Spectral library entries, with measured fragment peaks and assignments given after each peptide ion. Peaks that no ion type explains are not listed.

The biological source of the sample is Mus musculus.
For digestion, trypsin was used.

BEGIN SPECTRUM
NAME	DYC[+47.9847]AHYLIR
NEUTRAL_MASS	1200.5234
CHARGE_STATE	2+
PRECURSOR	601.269
#peak_mz,relative abundance [%],assignment
175.119,100,y1
136.076,83,imm Y
564.350,74,y4
386.726,69,y6++
351.208,61,y5++
288.203,52,y2
251.102,46,a2
110.072,37,imm H
401.286,36,y3
701.410,29,y5
462.224,25,y7++
209.104,23,internal-AH
271.176,18,y2-NH3
772.447,15,y6
384.260,13,y3-NH3
360.096,9,internal-C[+47.9847]AH
158.092,9,y1-NH3
523.161,8,internal-YC[+47.9847]AH
199.180,8,internal-LI-CO
181.109,7,internal-AH-CO
923.440,7,y7
227.174,6,internal-LI
372.168,6,internal-AHY
END SPECTRUM
Match probability: 90%

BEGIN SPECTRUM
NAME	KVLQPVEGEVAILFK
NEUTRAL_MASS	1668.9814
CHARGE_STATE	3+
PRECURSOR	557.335
#peak_mz,relative abundance [%],assignment
129.102,100,y1-H2O
469.313,53,b4
120.081,40,imm F
407.264,31,y3
591.385,30,y5
294.181,26,y2
147.112,26,y1
452.287,25,b4-NH3
286.140,24,internal-VEG
1005.562,21,y9
102.055,21,imm E
284.197,18,internal-VAI
130.086,18,y1-NH3
690.461,17,y6
876.517,17,y8
339.202,15,internal-LQP
101.071,14,imm Q
566.368,13,b5
520.350,12,y4
665.437,11,b6
980.551,10,b9
326.171,10,internal-PVE
END SPECTRUM
Match probability: 99%